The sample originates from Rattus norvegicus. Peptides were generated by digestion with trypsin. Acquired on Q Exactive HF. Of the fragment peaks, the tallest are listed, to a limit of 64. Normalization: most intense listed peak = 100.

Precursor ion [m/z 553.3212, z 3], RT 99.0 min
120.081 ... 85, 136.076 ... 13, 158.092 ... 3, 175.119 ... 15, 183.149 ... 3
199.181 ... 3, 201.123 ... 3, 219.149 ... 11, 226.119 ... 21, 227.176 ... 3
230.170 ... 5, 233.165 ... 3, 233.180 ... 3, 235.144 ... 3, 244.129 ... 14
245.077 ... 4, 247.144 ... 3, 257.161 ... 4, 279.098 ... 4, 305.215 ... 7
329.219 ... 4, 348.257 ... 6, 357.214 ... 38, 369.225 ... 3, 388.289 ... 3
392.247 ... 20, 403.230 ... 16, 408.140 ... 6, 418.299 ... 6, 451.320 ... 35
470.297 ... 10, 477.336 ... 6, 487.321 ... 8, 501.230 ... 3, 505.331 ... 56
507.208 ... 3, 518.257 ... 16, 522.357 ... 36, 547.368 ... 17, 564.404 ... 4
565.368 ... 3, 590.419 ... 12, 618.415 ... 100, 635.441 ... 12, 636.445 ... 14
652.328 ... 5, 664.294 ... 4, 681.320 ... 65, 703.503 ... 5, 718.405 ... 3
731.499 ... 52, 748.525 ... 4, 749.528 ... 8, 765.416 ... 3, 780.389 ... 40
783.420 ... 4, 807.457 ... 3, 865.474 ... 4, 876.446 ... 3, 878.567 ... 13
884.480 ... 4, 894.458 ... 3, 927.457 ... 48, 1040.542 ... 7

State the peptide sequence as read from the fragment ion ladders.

The precursor sits at m/z 553.3212 with charge 3+, so the neutral mass is 1656.942 Da.

y series (read from the C-terminus; start 19.018, water plus a proton):
y1 175.119: +156.101 = R
y3 403.230: +228.111 = a mass that would fit D + L/I, or E + V, or M + P
y4 518.257: +115.027 = D
y5 681.320: +163.063 = Y
y6 780.389: +99.069 = V
y7 927.457: +147.068 = F
y8 1040.542: +113.085 = L/I
The last y ion falls 617.41 short of MH+, which corresponds to a stretch of undetermined residues

b ions read from the N-terminal end; the starting point is a proton (1.007):
b1 392.247: +391.240 = S with the terminal +304.21
b2 505.331: +113.084 = L/I
b3 618.415: +113.084 = L/I
b4 731.499: +113.084 = L/I
b5 878.567: +147.068 = F

Reading, N- to C-terminus: (+304.21)-SLLLFVYD[228.111 Da]R (unresolved stretches are given as masses). L = Leu or Ile.

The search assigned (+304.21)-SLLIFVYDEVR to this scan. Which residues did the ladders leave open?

EV accounts for the 228.111 gap (calc. 228.111).
Total: 1656.941 Da calculated, 1656.942 Da from the precursor.

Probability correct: 0.99
Fragment annotation: 120.081 -> immonium F, 136.076 -> immonium Y, 158.092 -> y(1)-NH3+, 175.119 -> y(1)+, 199.181 -> internal LL-CO, 219.149 -> internal FV-CO, 227.176 -> internal LL, 245.077 -> internal DE, 247.144 -> internal FV, 257.161 -> y(2)-NH3+, 279.098 -> internal YD, 305.215 -> tag ion, 392.247 -> b(1)+, 403.230 -> y(3)+, 408.140 -> internal YDE, 477.336 -> a(2)+, 487.321 -> b(2)-H2O+, 501.230 -> y(4)-NH3+, 505.331 -> b(2)+, 507.208 -> internal VYDE, 518.257 -> y(4)+, 590.419 -> a(3)+, 618.415 -> b(3)+, 664.294 -> y(5)-NH3+, 681.320 -> y(5)+, 703.503 -> a(4)+, 731.499 -> b(4)+, 780.389 -> y(6)+, 878.567 -> b(5)+, 927.457 -> y(7)+, 1040.542 -> y(8)+